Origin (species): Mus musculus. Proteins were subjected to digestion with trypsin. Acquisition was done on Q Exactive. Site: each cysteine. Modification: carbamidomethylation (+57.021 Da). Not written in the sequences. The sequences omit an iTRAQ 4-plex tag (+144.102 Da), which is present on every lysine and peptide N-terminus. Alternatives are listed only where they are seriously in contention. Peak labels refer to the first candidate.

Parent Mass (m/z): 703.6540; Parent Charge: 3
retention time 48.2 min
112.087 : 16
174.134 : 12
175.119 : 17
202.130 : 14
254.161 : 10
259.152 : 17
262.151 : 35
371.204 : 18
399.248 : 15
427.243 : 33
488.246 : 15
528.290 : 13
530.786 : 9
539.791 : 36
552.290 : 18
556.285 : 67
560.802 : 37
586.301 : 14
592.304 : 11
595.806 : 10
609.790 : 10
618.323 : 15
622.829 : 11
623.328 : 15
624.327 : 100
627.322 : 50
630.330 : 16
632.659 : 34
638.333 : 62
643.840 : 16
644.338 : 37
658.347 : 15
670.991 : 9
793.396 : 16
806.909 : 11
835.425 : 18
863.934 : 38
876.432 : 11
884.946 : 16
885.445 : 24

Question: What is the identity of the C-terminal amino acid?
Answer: Residue: arginine (R).

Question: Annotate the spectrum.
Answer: y1 +R (175.119), y2 +S (262.151), y4 +PE (488.246), y6(2+) +PR (371.204), y10(2+) (609.790), b1 +G (202.130), b2 +G (259.152), b4 +PA (427.243), b5 +E (556.285), b6 +A (627.322), y10-H3PO4(2+) (560.802), b8-H3PO4 (793.396), b11-H3PO4(2+) (552.290), a1 (174.134), a4 (399.248), a5 (528.290), prec-H3PO4(3+) (670.991), PR internal (254.161), imm R-NH3 (112.087)

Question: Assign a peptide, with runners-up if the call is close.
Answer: GGPAEAPS[Phospho]PRGS[Phospho]PRPESR
Match confidence: firm

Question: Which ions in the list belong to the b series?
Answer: b1, b2, b4, b5 and b6.

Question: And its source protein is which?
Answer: Transmembrane protein 245 (Tmem245, B1AZA5), residues 5 to 22.

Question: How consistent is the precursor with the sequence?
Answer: The deviation from the calculated m/z of 703.6514 is +3.7 ppm.

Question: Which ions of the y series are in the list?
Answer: y1, y2, y4, y6 and y10.